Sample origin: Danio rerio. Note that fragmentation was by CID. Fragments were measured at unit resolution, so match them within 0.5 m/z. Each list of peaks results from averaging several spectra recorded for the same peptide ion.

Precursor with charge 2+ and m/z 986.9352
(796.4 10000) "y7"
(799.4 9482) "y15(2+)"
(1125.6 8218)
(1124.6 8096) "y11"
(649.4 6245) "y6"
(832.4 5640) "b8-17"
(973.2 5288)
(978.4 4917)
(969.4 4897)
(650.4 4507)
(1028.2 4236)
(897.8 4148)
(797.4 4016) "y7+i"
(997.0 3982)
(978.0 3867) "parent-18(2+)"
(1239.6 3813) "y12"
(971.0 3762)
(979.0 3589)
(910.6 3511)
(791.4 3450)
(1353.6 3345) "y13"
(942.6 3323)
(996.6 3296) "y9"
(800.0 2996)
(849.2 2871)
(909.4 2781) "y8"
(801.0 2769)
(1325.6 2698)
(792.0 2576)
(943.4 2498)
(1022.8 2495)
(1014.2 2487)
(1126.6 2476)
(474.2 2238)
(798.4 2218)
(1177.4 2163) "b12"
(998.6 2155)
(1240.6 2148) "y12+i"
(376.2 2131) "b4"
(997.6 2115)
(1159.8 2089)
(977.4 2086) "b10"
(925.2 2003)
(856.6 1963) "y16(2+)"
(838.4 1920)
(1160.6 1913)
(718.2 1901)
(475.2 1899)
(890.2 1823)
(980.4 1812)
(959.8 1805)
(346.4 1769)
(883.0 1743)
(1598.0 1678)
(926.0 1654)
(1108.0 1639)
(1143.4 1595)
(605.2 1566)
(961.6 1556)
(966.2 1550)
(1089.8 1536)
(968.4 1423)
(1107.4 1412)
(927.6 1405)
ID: SSSNPFNDGASLFSSEGNR
ID confidence: high
Modified residues: none | Calculated monoisotopic mass: 1971.8559 Da | Matched intensity: 36% | Order taken from the database: P5-F6, G9-A10, S14-R19